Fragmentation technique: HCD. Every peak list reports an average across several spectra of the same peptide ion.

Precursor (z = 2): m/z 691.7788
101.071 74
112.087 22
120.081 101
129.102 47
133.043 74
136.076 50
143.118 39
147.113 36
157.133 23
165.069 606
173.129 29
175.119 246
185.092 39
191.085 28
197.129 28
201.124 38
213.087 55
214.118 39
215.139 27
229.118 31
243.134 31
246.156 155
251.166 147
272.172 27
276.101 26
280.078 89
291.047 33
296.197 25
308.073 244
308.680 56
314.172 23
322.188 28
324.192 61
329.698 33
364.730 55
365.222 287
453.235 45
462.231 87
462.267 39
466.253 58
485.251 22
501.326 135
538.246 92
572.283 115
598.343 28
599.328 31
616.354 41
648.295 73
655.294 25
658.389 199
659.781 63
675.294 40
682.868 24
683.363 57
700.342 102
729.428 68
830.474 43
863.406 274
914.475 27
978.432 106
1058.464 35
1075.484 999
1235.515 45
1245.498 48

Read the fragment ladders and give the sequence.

Given a precursor m/z of 691.7788 and a charge of 2+, the neutral mass equals 1381.543 Da.

y ions in order from the C-terminus, measured from water plus a proton (19.018):
y1 175.119: +156.101 = R
y2 322.188: +147.069 = F
y3 485.251: +163.063 = Y
y4 572.283: +87.032 = S
y5 700.342: +128.059 = Q
y6 863.406: +163.064 = Y
y7 978.432: +115.026 = D
y8 1075.484: +97.052 = P
y? 1235.515: +160.031 = a gap that fits C + G (order open)
Taking the last y ion from MH+ leaves 147.04 = M(+15.99)

These steps get as far as M[Oxidation]{160.031}PDYQSYFR, leaving the gaps open.

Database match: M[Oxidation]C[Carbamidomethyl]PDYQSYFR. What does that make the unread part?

C[Carbamidomethyl] weighs 160.031, for the gap of 160.031.
Total: 1381.543 Da calculated, 1381.543 Da from the precursor.

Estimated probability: 99%
Peak assignments:
101.071  Q immonium
112.087  R-NH3 immonium
120.081  F immonium
133.043  C(cam) immonium
136.076  Y immonium
175.119  y1
185.092  PD-CO internal
213.087  PD internal
280.078  a2
308.073  b2
322.188  y2
485.251  y3
538.246  y8(2+)
572.283  y4
659.781  prec-CH4SO(2+)
700.342  y5
863.406  y6
978.432  y7
1058.464  y8-NH3
1075.484  y8
1235.515  y9